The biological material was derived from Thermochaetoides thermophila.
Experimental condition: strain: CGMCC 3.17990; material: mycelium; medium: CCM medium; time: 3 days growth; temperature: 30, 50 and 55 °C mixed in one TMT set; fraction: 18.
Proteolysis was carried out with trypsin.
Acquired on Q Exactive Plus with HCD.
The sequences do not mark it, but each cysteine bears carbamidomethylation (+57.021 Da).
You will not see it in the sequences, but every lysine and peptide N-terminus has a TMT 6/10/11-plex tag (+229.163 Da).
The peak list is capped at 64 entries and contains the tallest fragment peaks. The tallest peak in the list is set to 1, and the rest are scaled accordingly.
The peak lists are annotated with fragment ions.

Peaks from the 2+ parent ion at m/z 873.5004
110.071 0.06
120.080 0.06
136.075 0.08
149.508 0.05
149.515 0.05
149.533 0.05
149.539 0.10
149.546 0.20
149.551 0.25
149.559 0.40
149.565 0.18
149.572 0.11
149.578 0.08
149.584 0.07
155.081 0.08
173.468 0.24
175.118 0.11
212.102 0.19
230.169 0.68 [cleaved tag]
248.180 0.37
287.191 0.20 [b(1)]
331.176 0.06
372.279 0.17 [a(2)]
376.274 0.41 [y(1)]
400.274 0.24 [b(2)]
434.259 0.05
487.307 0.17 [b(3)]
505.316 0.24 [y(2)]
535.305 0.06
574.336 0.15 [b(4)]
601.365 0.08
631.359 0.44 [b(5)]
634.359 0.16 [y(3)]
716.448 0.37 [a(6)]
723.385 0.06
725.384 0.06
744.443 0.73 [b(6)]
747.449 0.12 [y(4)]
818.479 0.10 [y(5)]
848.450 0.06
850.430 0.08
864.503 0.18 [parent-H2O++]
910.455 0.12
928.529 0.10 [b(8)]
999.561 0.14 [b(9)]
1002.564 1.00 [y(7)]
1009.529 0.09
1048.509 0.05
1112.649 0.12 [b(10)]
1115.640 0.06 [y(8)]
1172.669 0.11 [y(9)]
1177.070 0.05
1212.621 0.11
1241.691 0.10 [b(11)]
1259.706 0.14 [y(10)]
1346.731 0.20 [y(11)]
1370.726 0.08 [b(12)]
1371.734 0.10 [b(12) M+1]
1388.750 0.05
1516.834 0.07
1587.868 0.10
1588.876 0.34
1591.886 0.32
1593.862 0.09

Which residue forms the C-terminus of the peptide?
It is lysine (K).

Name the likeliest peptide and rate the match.
GISSGLPSALEEK (prob. 0.99)

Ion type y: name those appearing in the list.
y1, y2, y3, y4, y5, y7, y8, y9, y10 and y11.